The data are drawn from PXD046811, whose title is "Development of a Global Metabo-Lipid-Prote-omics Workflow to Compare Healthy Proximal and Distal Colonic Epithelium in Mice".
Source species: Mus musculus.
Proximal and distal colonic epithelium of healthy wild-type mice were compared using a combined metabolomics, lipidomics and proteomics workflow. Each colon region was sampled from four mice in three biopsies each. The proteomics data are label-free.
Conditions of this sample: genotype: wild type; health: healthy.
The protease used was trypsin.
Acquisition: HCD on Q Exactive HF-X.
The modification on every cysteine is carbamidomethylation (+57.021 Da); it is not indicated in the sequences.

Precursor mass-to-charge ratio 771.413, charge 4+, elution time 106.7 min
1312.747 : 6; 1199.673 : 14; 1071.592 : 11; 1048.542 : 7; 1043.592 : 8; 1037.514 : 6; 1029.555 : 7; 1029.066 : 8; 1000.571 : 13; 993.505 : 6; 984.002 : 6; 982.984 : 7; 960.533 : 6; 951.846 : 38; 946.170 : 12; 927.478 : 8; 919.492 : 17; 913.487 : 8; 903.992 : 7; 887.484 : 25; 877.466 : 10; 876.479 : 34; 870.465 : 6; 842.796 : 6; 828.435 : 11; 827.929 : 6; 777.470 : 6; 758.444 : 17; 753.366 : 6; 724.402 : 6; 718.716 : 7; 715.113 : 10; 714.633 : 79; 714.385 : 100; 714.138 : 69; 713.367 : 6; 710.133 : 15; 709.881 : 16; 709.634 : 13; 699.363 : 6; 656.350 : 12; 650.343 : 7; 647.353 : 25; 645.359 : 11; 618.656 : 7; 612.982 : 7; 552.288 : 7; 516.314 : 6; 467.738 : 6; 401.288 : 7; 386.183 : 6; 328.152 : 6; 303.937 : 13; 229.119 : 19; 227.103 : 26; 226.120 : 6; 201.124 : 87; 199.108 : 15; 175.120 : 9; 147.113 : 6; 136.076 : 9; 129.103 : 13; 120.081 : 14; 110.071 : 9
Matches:
* DLPETLNELHLDHNKIQAIELEDLLR at M+1 (45%)
* DLPETLDELHLDHNKIQAIELEDLLR (45%)
Observed mass: 3081.623 Da (M+1 peak)
Matched peaks for the first candidate:
ion	m/z
H immonium	110.071
y1	175.120
a2	201.124
b2	229.119
internal PET	328.152
y3	401.288
y4	516.314
y5	645.359
y24++++	714.138
y24++++ iso1	714.385
y24++++ iso2	714.633
y6	758.444
y21+++	842.796
y7-NH3	870.465
y22+++	876.479
y7	887.484
y15++	903.992
y23+++	919.492
y24+++	951.846
y16++	960.533
y8	1000.571
y17++	1029.066
y10	1199.673
y11	1312.747